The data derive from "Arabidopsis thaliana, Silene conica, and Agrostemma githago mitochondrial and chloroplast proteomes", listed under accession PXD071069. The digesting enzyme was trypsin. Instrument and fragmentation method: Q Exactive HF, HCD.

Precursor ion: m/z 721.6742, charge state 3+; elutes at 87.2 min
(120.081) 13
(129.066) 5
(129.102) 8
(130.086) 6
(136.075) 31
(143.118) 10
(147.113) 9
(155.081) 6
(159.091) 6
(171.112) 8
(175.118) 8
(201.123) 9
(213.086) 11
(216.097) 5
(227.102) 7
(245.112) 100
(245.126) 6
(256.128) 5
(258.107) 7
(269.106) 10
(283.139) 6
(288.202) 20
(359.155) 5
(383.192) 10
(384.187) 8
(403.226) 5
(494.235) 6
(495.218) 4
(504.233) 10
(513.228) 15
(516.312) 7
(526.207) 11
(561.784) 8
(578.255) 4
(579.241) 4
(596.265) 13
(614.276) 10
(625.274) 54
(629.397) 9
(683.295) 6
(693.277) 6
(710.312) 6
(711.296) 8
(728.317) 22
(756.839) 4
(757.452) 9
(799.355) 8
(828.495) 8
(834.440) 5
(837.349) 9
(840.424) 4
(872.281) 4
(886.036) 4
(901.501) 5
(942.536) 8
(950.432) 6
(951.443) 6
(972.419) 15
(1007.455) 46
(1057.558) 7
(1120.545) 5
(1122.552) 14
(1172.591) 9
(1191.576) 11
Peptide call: MHGEAVPDLGLAPGTQETNPE [firm, 99%]
Modifications: none; Chemical formula: C91H143N25O34S; Monoisotopic mass: 2161.9950 Da; Mass error: +2.7 ppm; Explained intensity: 55%; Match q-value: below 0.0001; Observed mass: 2162.001 Da; Order taken from the database: M1-H2, G3-A5, P7-D8, P13-T18, P20-E21
Ions assigned:
| m/z | ion |
|---|---|
| 143.118 | internal-AV-CO |
| 155.081 | internal-PG |
| 171.112 | internal-AV |
| 213.086 | internal-PD |
| 216.097 | internal-TN |
| 227.102 | y2-H2O |
| 245.112 | y2 |
| 256.128 | internal-PGT |
| 258.107 | internal-QE |
| 269.106 | b2 |
| 359.155 | y3 |
| 383.192 | internal-AVPD |
| 384.187 | internal-PGTQ |
| 504.233 | b10^2 |
| 513.228 | internal-PGTQE |
| 526.207 | b5 |
| 614.276 | internal-PGTQET |
| 625.274 | b6 |
| 837.349 | b8 |
| 950.432 | b9 |
| 951.443 | b19-NH3^2 |
| 972.419 | y9 |
| 1007.455 | b10 |
| 1120.545 | b11 |
| 1191.576 | b12 |